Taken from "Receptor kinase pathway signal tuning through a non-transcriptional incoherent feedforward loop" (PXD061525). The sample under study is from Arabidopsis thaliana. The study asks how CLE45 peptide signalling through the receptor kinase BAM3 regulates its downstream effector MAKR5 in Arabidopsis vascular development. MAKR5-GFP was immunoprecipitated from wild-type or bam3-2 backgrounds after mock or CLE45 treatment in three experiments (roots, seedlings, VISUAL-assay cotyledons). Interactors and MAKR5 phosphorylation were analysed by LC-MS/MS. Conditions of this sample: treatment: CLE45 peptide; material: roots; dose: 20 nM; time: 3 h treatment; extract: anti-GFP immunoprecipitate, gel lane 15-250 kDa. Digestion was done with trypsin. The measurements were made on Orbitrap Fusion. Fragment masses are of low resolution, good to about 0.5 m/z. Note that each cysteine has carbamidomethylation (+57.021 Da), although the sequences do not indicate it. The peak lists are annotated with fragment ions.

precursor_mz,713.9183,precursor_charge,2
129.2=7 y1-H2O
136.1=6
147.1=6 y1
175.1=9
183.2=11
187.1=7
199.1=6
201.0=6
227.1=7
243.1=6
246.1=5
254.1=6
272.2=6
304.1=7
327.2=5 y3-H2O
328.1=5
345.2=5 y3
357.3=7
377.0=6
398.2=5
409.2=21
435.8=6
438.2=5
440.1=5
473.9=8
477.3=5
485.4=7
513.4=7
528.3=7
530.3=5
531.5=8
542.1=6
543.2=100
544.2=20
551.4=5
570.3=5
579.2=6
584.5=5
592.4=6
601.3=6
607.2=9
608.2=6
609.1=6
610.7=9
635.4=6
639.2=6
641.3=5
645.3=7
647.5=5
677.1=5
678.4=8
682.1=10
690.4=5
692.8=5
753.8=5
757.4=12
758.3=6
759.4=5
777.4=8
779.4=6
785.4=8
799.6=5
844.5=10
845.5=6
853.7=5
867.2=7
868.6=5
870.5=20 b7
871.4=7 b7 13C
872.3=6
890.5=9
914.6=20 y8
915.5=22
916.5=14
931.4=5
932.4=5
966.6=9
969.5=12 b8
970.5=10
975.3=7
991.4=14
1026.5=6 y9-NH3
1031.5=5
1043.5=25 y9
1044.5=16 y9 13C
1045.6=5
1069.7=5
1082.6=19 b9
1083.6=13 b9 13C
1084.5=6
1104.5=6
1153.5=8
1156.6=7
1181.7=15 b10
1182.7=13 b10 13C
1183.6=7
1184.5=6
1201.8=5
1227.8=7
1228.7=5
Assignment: IRNELEDVLVVK
Confidence: near certain, 99%
PTMs: none
Molecular formula: C63H111N17O20
Error: +2.0 ppm
Bonds covered: 7 of 11
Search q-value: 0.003
Measured neutral mass: 1425.822 Da